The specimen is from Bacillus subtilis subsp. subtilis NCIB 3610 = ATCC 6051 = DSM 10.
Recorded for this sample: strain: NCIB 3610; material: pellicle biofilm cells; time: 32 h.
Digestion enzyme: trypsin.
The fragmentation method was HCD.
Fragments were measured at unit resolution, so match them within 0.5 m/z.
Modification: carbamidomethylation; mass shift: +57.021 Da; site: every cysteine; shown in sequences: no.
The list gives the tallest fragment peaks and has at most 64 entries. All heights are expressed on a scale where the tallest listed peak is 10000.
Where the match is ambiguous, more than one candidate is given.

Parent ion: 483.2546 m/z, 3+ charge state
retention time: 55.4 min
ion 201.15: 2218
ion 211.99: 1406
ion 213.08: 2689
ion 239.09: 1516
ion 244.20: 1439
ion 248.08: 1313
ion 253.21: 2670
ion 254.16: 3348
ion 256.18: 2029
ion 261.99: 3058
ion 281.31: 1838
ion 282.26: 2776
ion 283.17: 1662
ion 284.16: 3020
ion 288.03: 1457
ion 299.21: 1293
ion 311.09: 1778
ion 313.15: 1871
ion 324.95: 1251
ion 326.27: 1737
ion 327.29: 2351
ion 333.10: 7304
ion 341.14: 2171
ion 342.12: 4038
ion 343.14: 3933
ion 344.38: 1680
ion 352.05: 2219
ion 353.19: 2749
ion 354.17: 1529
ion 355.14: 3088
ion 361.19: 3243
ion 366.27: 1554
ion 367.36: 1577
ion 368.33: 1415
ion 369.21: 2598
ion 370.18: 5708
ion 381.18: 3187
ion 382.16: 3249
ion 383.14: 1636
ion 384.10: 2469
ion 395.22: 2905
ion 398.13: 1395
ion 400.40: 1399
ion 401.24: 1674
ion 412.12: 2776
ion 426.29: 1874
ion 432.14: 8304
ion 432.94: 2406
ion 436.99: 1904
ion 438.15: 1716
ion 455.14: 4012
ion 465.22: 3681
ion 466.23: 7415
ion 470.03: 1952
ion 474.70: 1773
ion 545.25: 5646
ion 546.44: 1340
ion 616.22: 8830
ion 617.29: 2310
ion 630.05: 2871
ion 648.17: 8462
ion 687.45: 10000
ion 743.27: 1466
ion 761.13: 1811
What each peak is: y2 at 261.99, y3 at 333.10, y5 at 545.25, y6 at 616.22, y7 at 687.45, b2 at 248.08, b3 at 361.19, b6 at 648.17, b7++ at 381.18, b7-H2O at 743.27, y4 or b4 at 432.14, y5 isotope at 546.44, y6 isotope at 617.29
Sequence: CSIATDIAALVADK
Posterior probability: 50%
Runners-up: CSIATDIAAIVADK (prob. 50%)
Observed mass: 1446.742 Da